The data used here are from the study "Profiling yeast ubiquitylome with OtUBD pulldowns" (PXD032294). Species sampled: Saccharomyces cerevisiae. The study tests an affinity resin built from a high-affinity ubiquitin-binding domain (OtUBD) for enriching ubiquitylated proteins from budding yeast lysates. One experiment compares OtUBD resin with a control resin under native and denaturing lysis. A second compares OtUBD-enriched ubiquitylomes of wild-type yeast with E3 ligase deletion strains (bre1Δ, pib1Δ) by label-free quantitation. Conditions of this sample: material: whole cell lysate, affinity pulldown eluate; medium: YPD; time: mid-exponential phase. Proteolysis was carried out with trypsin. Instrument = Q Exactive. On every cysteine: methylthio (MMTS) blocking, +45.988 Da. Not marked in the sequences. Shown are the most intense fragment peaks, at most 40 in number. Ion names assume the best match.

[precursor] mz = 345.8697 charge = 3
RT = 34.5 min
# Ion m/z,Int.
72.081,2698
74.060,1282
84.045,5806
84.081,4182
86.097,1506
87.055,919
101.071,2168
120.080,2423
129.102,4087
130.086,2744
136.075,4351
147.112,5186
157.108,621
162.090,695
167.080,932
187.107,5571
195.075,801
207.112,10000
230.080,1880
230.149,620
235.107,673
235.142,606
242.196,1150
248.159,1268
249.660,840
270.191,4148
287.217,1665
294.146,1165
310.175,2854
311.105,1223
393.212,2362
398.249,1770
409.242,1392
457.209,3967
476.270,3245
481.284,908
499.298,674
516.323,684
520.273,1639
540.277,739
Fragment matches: y1 at 147.112, y1²⁺ at 74.060, y2 at 310.175, y3 at 409.242, b2 at 270.191, b3 at 398.249, b4 at 499.298, y1-H2O at 129.102, y1-NH3 at 130.086, y4-NH3 at 520.273, b4-H2O at 481.284, a2 at 242.196, immonium V at 72.081, immonium Q-NH3 at 84.045, immonium K-NH3 at 84.081, immonium L/I at 86.097, immonium Q at 101.071, immonium Y at 136.075
Peptide: RLQTQVYK - very strong
PTMs: none | Molecular formula: C46H78N14O13 | Calculated monoisotopic mass: 1034.5873 Da | Explained intensity: 53% | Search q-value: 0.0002 | Observed mass: 1034.587 Da | Order not fixed by the main ion series: R1-L2